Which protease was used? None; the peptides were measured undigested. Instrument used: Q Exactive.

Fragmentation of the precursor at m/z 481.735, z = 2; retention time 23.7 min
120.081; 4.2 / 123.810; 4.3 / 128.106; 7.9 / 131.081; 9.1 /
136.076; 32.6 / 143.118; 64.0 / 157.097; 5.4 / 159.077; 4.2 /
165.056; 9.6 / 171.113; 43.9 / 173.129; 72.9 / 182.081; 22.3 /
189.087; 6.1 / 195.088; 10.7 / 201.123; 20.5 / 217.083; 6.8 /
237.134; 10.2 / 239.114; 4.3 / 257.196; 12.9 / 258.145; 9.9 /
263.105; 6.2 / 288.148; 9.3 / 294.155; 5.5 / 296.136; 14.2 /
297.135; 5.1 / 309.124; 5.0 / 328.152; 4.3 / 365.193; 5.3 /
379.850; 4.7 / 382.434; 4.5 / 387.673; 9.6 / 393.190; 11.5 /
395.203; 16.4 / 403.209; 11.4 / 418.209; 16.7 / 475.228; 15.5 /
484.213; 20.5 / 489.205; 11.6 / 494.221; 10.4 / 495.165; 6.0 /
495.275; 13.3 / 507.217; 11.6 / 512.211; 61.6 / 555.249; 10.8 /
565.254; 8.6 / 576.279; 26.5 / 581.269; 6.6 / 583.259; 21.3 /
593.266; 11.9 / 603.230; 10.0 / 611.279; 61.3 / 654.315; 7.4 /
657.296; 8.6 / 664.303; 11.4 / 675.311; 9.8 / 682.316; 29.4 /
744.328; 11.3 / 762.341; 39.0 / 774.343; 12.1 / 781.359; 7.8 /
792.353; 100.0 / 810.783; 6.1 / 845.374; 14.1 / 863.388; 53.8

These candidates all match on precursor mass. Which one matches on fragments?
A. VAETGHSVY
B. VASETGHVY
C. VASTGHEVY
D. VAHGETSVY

The answer is B. Ion types: b and y; matched: 5 for A, 9 for B, 6 for C and 6 for D.

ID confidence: 99%
Explained peaks: y7 792.353; a2 143.118; y8 863.388; b2 171.113; imm Y 136.076; b7 682.316; y5 576.279; y1 182.081; y3 418.209; internal TGHV 395.203; y4 475.228; internal TGH 296.136; y8-H2O 845.374; y7-H2O 774.343; b7-H2O 664.303; internal GH 195.088; internal HV 237.134; b3 258.145; y7-H2O++ 387.673; internal AS-CO 131.081; internal SE 217.083; internal SE-CO 189.087; internal GHV 294.155; internal AS 159.077